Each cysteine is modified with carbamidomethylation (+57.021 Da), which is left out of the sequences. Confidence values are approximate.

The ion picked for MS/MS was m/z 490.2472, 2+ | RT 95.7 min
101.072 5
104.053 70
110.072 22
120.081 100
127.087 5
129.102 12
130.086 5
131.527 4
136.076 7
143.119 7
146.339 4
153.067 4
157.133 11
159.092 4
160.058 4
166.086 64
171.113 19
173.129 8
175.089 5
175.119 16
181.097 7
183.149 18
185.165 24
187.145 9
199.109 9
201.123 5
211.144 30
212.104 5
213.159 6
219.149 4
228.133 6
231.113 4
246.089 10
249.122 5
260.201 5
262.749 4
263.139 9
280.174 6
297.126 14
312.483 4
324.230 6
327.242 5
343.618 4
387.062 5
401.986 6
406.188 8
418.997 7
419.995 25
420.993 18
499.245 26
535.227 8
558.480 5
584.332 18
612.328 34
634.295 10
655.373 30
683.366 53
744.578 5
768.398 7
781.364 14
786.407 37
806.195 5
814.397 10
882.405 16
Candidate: RPMNLAMF
Confidence: very likely, 95%
Modifications: none
Molecular formula: C43H70N12O10S2
Monoisotopic mass: 978.4779 Da
Intensity explained: 46%
Backbone bonds with an ion: 4 of 7
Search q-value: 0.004
Peptide ends: one end was not made by the enzyme
Identified fragments: 120.081 imm. F | 104.053 imm. M | 166.086 y1+ | 683.366 b6+ | 612.328 b5+ | 655.373 a6+ | 499.245 b4+ | 584.332 a5+ | 297.126 y2+ | 246.089 internal-MN | 228.133 internal-NL

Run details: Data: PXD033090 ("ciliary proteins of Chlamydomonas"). In terms of species, the sample is from Chlamydomonas reinhardtii. Conditions of this sample: strain: 21gr (CC-1690, mt+); genotype: wild type; material: cilia. Protein cleavage by trypsin. The spectra come from Q Exactive HF, and fragmentation was by HCD.